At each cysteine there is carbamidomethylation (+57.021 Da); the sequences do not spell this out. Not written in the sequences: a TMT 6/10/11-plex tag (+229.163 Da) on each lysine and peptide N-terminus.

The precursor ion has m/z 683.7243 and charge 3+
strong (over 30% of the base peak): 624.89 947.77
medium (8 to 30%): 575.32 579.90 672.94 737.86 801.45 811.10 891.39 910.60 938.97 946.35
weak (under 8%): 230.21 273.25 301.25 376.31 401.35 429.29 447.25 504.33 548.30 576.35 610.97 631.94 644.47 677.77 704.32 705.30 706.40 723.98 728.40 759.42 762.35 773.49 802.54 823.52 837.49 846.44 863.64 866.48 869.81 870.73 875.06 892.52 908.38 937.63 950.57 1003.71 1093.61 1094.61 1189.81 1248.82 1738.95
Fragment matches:
b7 2+ 624.89
y6 801.45
b9 2+ or y10 2+ 737.86
y7 2+ 579.90
y9 2+ 672.94
y4 575.32
b6 891.39
y11 2+ 811.10
y12 2+ 875.06
b4 705.30
y3 504.33
b10 2+ 773.49
precursor-H2O 3+ 677.77
y6 isotope 802.54
b3 576.35
b12 2+ 837.49
y1 376.31
b1 301.25
b6 isotope 892.52
y2 447.25
b4 isotope 706.40
b5 762.35
Ranked matches:
- AQFEGEKPEAGAK, confident, 99%
Calculated mass: 2048.1511 Da
Mass error: -0.0 ppm
Intensity explained: 51%
Bonds covered: 11 of 12
Protein: E3 ubiquitin-protein ligase HERC2 (PAPYR_6903, A0ABQ8UH86)
Position in protein: 1331-1343
Species: Paratrimastix pyriformis
Stretches of unproven order: P8-E9

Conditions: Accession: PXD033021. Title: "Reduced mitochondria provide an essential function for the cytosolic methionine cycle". Organism: Paratrimastix pyriformis. Experimental condition: material: cells; tmt channels: differential centrifugation subcellular fractions (LOPIT). The digest was prepared with trypsin. Instrument used: Orbitrap Fusion. Fragmentation used: CID. Low-resolution MS/MS; allow 0.5 m/z on fragment masses.